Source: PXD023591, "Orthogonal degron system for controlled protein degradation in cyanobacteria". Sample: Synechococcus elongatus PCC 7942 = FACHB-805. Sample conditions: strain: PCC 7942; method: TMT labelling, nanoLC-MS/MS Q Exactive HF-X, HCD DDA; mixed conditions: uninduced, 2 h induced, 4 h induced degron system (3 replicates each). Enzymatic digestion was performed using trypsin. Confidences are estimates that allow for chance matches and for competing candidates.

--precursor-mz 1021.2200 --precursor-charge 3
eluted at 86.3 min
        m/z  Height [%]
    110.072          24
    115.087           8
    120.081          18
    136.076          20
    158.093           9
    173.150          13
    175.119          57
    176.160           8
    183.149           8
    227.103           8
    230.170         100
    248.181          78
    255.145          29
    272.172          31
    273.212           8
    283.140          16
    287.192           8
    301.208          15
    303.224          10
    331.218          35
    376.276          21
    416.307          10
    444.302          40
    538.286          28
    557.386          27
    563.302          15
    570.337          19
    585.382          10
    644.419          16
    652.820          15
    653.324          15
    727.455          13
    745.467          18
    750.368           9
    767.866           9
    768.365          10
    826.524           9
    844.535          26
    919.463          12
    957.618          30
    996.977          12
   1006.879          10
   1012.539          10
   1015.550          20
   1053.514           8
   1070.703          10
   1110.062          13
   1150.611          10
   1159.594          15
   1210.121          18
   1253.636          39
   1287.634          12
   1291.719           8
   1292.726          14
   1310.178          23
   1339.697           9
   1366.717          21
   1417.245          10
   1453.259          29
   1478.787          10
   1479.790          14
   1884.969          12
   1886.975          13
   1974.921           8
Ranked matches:
1. [+229.1629]-TLLSTVLIGSLAETEGGDRYGEQGIPR	firm
Modifications: a TMT 6/10/11-plex tag on the N-terminus
Molecular formula: C130[13C]4H222N35[15N]O45
Precursor mass error: +2.9 ppm
Share of listed intensity explained: 52%
Cleavages seen: 15 of 26
Protein: DUF8166 domain-containing protein (Synpcc7942_0602, Q31QN5)
Protein's organism: Synechococcus elongatus
Measured neutral mass: 3060.638 Da
Fragment annotation: 230.170 is whole tag | 175.119 is y1 | 444.302 is b2 | 331.218 is b1 | 272.172 is y2 | 957.618 is b7 | 255.145 is y2-NH3 | 538.286 is y9++ | 557.386 is b3 | 844.535 is b6 | 136.076 is Y immonium | 1015.550 is precursor-NH3+++ | 570.337 is y5 | 745.467 is b5 | 644.419 is b4 | 653.324 is y12++ M+1 | 652.820 is y12++ | 727.455 is b5-H2O | 919.463 is y8 | 1070.703 is b8 | 303.224 is a1 | 416.307 is a2 | 768.365 is y14++ M+1 | 158.093 is y1-NH3 | 826.524 is b6-H2O | 767.866 is y14++ | 1974.921 is y19-NH3